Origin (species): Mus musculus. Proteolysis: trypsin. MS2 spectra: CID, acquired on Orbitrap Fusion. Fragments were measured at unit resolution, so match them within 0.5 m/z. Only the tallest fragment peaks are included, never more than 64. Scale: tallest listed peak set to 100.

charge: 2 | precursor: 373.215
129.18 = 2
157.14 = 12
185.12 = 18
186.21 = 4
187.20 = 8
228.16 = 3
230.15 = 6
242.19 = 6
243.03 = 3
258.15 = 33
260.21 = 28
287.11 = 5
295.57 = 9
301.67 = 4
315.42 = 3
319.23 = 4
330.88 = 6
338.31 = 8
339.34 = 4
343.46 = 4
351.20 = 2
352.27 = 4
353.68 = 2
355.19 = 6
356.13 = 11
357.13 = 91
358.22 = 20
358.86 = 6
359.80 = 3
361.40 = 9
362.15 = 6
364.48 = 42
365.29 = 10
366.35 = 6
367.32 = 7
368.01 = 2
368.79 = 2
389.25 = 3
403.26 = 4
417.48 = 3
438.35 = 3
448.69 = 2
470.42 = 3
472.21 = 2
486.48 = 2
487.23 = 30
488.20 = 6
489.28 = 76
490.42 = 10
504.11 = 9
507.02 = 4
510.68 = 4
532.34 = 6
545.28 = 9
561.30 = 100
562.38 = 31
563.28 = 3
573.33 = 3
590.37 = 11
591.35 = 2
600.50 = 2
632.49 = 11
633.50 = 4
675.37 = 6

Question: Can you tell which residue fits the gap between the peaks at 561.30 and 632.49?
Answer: Observed 71.19, residue mass 71.04, matched to alanine (A).

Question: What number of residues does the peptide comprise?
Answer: 7 residues.

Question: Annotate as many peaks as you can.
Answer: y3 357.13, y5 561.30, y6 632.49, b3 242.19, b4 389.25, y4-NH3 487.23, b5-H2O 472.21, a2 157.14, y1 or b2 185.12, p-H2O^2 364.48, y3+i 358.22, y4-NH3+i 488.20, y5+i 562.38, y6+i 633.50

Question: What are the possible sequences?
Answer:
1) LAGFTAR[Label:13C(6)15N(4)] 0.99

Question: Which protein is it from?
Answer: ATP-binding cassette sub-family D member 3 (Abcd3, P55096), residues 384 to 390.

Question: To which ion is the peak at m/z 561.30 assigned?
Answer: Ion: y5. m/z: 561.30. Corresponds to the last 5 residues (GFTAR), charge 1+.

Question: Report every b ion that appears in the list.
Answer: b3 and b4.

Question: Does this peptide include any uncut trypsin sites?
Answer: There are none.